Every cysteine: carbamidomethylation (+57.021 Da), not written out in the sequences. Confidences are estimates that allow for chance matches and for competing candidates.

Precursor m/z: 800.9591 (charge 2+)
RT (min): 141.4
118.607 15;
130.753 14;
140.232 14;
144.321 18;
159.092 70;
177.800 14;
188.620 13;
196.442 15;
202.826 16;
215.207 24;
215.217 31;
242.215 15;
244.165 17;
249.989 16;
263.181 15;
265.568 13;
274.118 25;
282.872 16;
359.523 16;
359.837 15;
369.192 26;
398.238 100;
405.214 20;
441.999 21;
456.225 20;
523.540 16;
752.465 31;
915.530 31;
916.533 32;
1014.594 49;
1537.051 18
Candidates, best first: {"LSWSLVYIQIPGPK": "90%"}
Mods: none
Molecular formula: C78H121N17O19
Error: +0.7 ppm
Matched intensity: 56%
Protein: Neoverrucotoxin subunit beta-like (LOC115571480, A0A671Y352)
Order not fixed by the main ion series: L1-L5, I8-I10, P11-G12, P13-K14
Explained peaks:
244.165 y2
398.238 y4
752.465 y7
915.530 y8
1014.594 y9
369.192 b3-18
456.225 b4-18
274.118 internal SW
405.214 internal YIQ
159.092 immonium W
916.533 y8 isotope

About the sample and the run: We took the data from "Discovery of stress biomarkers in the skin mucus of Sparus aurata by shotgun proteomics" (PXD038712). Sampled organism(s): Sparus aurata. The sample: material: skin mucus; treatment: hypoxia. The digesting enzyme was trypsin. The measurements were made on Q Exactive.